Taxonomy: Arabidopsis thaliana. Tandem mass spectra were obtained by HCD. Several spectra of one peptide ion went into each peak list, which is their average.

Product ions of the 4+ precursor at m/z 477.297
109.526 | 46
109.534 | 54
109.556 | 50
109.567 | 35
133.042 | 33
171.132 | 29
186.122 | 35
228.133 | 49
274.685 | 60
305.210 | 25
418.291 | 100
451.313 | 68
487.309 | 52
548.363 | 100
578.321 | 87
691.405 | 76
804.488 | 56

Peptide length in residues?
Length: 11 residues.

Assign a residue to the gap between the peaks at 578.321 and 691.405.
A difference of 113.084 is observed; it matches leucine or isoleucine (L/I), residue mass 113.084.

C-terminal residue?
Lysine (K).

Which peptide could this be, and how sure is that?
[iTRAQ8plex]-LC[Carbamidomethyl]LLLNVIDPK[iTRAQ8plex]
Confidence in the match: 99%
Competing matches: n/a

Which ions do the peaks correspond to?
451.31 [y1], 548.36 [y2], 274.69 [y2^2], 418.29 [b1], 578.32 [b2], 691.41 [b3], 804.49 [b4], 228.13 [internal-LN], 133.04 [Imm-C(cam)], 305.21 [tag ion]

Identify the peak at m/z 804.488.
Peak at m/z 804.488, assigned b4: the first 4 residues (LCLL), charge 1+.

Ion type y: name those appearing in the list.
y1 and y2.

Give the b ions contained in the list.
b1, b2, b3 and b4.